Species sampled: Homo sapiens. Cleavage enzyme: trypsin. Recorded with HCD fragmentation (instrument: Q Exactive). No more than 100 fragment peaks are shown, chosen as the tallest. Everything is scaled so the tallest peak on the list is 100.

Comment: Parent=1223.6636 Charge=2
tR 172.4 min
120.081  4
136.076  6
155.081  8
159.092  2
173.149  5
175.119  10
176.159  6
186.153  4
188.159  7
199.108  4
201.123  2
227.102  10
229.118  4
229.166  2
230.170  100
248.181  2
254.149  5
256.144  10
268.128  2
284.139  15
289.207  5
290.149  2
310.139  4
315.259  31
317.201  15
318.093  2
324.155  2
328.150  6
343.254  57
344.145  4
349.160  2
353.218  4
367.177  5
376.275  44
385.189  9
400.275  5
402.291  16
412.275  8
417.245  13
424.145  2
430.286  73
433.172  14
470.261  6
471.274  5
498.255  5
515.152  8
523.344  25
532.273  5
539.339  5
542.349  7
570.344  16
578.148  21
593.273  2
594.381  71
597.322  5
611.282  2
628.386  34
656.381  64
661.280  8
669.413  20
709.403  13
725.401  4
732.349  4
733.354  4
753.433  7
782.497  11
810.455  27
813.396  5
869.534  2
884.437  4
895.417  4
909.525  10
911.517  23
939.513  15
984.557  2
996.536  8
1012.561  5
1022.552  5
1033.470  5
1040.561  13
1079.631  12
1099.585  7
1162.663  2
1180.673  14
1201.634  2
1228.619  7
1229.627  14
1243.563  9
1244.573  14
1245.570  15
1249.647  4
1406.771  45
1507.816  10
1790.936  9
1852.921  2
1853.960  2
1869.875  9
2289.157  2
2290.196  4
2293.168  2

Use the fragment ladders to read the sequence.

Precursor record: m/z 1223.6636 | charge 2+ | neutral mass 2445.313 Da.

For the y series, read from the C-terminus and start from water plus a proton (19.018):
y1 376.275: +357.257 = K(+229.16)
y2 523.344: +147.069 = F
y3 594.381: +71.037 = A
y4 709.403: +115.022 = D
y5 810.455: +101.052 = T
y6 909.525: +99.070 = V
y8 1079.631: +170.106 = a gap consistent with A + V, or G + L/I
y9 1180.673: +101.042 = T
y11 1406.771: +226.098 = a gap consistent with E + P
y12 1507.816: +101.045 = T
y14 1790.936: +283.120 = a gap consistent with P + W
Intact peptide (MH+) less the final y ion: 655.38 = residues left unassigned

b series (read from the N-terminus; start 1.007, a proton):
b1 343.254: +342.247 = L/I with the terminal +229.16
b2 430.286: +87.032 = S
b4 656.381: +226.095 = a gap consistent with E + P
b5 753.433: +97.052 = P
b6 939.513: +186.080 = W
b7 1040.561: +101.048 = T

From these steps alone: (+229.16)-LS<226.095>PWT<226.098>T<170.106>VTDAFK(+229.16). L = Leu or Ile.

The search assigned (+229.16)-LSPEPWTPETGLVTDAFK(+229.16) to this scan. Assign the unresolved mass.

PE accounts for the 226.095 gap (calc. 226.095).
PE accounts for the 226.098 gap (calc. 226.095).
GL accounts for the 170.106 gap (calc. 170.106).
Its calculated mass is 2445.320 Da, and the precursor gives 2445.313.

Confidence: firm, 99%
Labelled peaks:
- y1, 376.275
- y2, 523.344
- y3, 594.381
- y4, 709.403
- y5, 810.455
- y6, 909.525
- y8, 1079.631
- y9, 1180.673
- y11, 1406.771
- y12, 1507.816
- y14, 1790.936
- b1, 343.254
- b2, 430.286
- b4, 656.381
- b5, 753.433
- b6, 939.513
- b7, 1040.561
- y9-H2O, 1162.663
- b2-H2O, 412.275
- b7-H2O, 1022.552
- a1, 315.259
- a2, 402.291
- a4, 628.386
- a6, 911.517
- a7, 1012.561
- internal-TP, 199.108
- internal-VT, 201.123
- internal-PE, 227.102
- internal-PW-CO, 256.144
- internal-PW, 284.139
- internal-TPE-H2O, 310.139
- internal-PEP, 324.155
- internal-TPE, 328.150
- internal-PWT-H2O, 367.177
- internal-PWT, 385.189
- internal-PETGL, 498.255
- internal-PETGLV, 597.322
- internal-PEPWT, 611.282
- immonium F, 120.081
- immonium W, 159.092
- whole tag, 230.170